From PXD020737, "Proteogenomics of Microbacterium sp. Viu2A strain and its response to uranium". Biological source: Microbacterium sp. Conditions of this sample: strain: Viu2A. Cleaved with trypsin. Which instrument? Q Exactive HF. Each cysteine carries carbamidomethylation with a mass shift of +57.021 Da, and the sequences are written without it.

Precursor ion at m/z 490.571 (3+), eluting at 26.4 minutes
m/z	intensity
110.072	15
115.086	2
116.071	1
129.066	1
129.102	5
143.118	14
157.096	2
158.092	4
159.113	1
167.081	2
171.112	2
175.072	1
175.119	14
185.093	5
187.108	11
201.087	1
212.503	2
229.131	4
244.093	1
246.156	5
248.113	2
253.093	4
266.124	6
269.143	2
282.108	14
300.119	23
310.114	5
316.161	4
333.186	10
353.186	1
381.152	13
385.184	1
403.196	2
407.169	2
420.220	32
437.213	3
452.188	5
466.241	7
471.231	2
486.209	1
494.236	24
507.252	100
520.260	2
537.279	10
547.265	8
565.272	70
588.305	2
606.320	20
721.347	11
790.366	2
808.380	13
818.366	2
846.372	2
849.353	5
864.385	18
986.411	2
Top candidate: AGHDLAPSDVSSSAR [99%]
Molecular formula: C59H96N20O24
Bonds covered: 13 of 14
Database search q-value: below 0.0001
Precursor neutral mass: 1468.691 Da
Order not fixed by the main ion series: A1-G2
Peak identities: 175.119 [y(1) +R] | 246.156 [y(2) +A] | 333.186 [y(3) +S] | 420.220 [y(4) +S] | 507.252 [y(5) +S] | 606.320 [y(6) +V] | 721.347 [y(7) +D] | 808.380 [y(8) +S] | 129.066 [b(2) +AG] | 266.124 [b(3) +H] | 381.152 [b(4) +D] | 494.236 [b(5) +L] | 565.272 [b(6) +A] | 864.385 [b(9) +PSD] | 158.092 [y(1)-NH3] | 229.131 [y(2)-NH3] | 316.161 [y(3)-NH3] | 403.196 [y(4)-NH3] | 588.305 [y(6)-H2O] | 790.366 [y(8)-H2O] | 248.113 [b(3)-H2O] | 547.265 [b(6)-H2O] | 846.372 [b(9)-H2O] | 466.241 [a(5)] | 537.279 [a(6)] | 157.096 [internal-PS-CO] | 159.113 [internal-VS-CO] | 167.081 [internal-PS-H2O] | 175.072 [internal-SS] | 185.093 [internal-PS] | 187.108 [internal-VS] | 253.093 [internal-HD] | 282.108 [internal-PSD-H2O] | 300.119 [internal-PSD] | 310.114 [internal-GHD] | 437.213 [internal-HDLA] | 110.072 [immonium H]